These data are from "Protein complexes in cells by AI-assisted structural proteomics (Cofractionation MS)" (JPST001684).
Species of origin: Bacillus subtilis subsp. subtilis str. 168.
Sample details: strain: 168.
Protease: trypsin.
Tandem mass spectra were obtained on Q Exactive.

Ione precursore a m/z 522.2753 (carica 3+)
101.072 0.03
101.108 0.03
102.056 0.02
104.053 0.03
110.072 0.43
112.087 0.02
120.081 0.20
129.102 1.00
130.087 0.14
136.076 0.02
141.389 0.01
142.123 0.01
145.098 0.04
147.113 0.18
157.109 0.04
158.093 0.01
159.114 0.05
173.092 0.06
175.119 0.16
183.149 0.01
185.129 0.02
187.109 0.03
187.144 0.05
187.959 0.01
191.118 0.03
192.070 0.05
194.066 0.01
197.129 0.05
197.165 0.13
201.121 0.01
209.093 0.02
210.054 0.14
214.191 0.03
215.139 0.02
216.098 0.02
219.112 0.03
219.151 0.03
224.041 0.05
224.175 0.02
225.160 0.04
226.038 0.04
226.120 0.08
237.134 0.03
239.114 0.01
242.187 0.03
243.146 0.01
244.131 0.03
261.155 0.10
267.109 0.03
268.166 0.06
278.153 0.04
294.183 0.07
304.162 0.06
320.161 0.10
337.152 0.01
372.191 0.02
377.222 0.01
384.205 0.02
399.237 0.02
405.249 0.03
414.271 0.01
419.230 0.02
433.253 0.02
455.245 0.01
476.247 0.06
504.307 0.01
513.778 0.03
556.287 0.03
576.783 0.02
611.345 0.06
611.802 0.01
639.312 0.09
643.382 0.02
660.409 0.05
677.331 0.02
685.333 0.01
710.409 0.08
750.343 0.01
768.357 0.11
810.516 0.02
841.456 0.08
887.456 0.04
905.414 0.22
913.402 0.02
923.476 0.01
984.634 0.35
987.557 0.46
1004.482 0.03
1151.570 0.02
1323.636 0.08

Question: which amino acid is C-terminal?
K, that is, lysine.

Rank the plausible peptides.
KLTAFVHEYSQNK
Estimated confidence: 0.99

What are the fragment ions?
101.072 (immonium Q) | 101.108 (a1) | 102.056 (immonium E) | 110.072 (immonium H) | 120.081 (immonium F) | 129.102 (y1-H2O) | 130.087 (y1-NH3) | 136.076 (immonium Y) | 147.113 (y1) | 214.191 (a2) | 224.175 (b2-H2O) | 225.160 (b2-NH3) | 242.187 (b2) | 243.146 (y2-H2O) | 244.131 (y2-NH3) | 261.155 (y2) | 320.161 (y5++) | 372.191 (y3-NH3) | 384.205 (int(FVH)) | 399.237 (b7++) | 414.271 (b4) | 419.230 (int(TAFV)) | 455.245 (b8-NH3++) | 476.247 (y4) | 611.802 (y10++) | 639.312 (y5) | 643.382 (b6-NH3) | 660.409 (b6) | 750.343 (y6-H2O) | 768.357 (y6) | 905.414 (y7) | 1004.482 (y8) | 1323.636 (y11)

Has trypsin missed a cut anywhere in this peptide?
Yes, 1: after K1.

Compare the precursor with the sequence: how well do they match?
Error in ppm: -0.3 (calculated m/z 522.2755).